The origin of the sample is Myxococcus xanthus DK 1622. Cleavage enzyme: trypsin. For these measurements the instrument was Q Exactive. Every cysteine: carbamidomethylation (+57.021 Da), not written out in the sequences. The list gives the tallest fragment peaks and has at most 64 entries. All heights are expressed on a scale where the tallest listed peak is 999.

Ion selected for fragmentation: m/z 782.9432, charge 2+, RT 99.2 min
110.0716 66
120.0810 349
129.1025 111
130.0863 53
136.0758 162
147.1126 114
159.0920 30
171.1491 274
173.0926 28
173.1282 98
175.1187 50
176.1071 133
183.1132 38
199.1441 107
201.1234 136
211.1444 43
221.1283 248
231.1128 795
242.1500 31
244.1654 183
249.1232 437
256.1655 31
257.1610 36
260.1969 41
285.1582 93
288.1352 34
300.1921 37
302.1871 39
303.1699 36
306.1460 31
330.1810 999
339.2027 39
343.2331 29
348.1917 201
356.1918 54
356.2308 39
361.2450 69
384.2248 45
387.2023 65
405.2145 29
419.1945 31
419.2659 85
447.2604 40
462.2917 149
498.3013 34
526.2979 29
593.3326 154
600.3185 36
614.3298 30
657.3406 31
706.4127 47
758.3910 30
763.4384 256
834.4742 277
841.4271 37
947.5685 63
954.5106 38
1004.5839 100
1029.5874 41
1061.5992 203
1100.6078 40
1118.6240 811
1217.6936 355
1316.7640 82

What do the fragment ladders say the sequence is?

A precursor at m/z 782.9432 with charge 2+ means a neutral mass of 1563.872 Da.

y ions: C-terminus first, starting mass water plus a proton (19.018):
y1 147.1126: +128.0948 = K
y2 260.1969: +113.0843 = L/I
y3 361.2450: +101.0481 = T
y4 462.2917: +101.0467 = T
y5 593.3326: +131.0409 = M
y6 706.4127: +113.0801 = L/I
y7 763.4384: +57.0257 = G
y8 834.4742: +71.0358 = A
y9 947.5685: +113.0943 = L/I
y10 1004.5839: +57.0154 = G
y11 1061.5992: +57.0153 = G
y12 1118.6240: +57.0248 = G
y13 1217.6936: +99.0696 = V
y14 1316.7640: +99.0704 = V
Gap from the last y ion to MH+: 248.12 = a gap that fits F + T (order open)

Reading from the N-terminal end, the b series starts at a proton (1.007):
b2 249.1232: +248.1159 = a gap that fits F + T (order open)
b3 348.1917: +99.0685 = V
b4 447.2604: +99.0687 = V

These singly charged ions give only part of the sequence: <248.1159>VVGGGLAGLMTTLK. Mass does not tell L from I, so L stands for either.

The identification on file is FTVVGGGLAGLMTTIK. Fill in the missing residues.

- FT: calculated 248.116, observed 248.1159
Peptide mass: 1563.869 Da (calculated).

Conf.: 99%
Ion assignments:
147.11,y1
260.20,y2
361.25,y3
462.29,y4
593.33,y5
706.41,y6
763.44,y7
834.47,y8
947.57,y9
1004.58,y10
1061.60,y11
1118.62,y12
1217.69,y13
1316.76,y14
249.12,b2
348.19,b3
447.26,b4
129.10,y1-H2O
130.09,y1-NH3
343.23,y3-H2O
1100.61,y12-H2O
231.11,b2-H2O
330.18,b3-H2O
600.32,b7-H2O
221.13,a2
419.27,a4
171.15,internal-VV-CO
173.13,internal-TV-CO
183.11,internal-TV-H2O
199.14,internal-VV
201.12,internal-TV
242.15,internal-GLA
256.17,internal-VVG
285.16,internal-GGGL
300.19,internal-TVV
120.08,imm F